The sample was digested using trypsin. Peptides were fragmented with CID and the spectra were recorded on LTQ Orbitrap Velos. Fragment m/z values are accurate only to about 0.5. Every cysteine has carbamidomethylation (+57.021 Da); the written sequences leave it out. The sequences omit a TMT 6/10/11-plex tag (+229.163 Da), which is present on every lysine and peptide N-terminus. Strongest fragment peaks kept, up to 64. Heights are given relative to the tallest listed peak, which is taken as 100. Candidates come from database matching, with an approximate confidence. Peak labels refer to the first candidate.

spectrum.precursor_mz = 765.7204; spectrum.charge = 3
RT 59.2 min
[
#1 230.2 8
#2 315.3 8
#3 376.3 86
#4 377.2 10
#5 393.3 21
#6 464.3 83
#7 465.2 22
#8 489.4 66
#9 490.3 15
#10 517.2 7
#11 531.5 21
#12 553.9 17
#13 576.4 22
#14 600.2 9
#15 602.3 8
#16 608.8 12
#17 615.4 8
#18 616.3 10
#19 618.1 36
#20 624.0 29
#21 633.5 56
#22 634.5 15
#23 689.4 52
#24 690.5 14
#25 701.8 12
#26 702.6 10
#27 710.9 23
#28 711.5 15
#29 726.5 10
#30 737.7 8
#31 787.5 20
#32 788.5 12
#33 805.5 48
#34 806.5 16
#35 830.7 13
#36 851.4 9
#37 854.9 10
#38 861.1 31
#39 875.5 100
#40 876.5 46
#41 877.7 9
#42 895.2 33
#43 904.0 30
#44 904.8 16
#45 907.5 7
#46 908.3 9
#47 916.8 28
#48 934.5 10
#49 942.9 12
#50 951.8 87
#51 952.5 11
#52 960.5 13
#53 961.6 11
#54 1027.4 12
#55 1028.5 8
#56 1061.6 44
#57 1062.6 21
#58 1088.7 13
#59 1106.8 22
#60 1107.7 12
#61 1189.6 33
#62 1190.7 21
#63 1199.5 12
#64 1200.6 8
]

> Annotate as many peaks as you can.
875.5	b6
951.8	y16++
376.3	y1
464.3	b2
489.4	y2
633.5	y4
689.4	b5
805.5	y6
876.5	b6 13C
1061.6	b7
618.1	y10++
895.2	b15-H2O++
1189.6	b8
904.0	b15++
624.0	b9++
916.8	y15++
710.9	y11++
465.2	b2 13C
576.4	y3
1190.7	b8 13C
393.3	b1
1062.6	b7 13C
553.9	y9++
806.5	y6 13C
490.3	y2 13C
634.5	y4 13C
690.5	b5 13C
960.5	b16++
377.2	y1 13C
934.5	y7
851.4	b14-H2O++
907.5	y15-H2O++

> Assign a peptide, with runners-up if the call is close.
{"YAPGAWWQGDEGDGSLK": "almost certain"}

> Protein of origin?
Plastid light harvesting protein (PCAL00307_LOCUS8122, A0A6S8TQ14), residues 75 to 91.

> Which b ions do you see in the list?
b1, b2, b5, b6, b7, b8, b9, b15 and b16.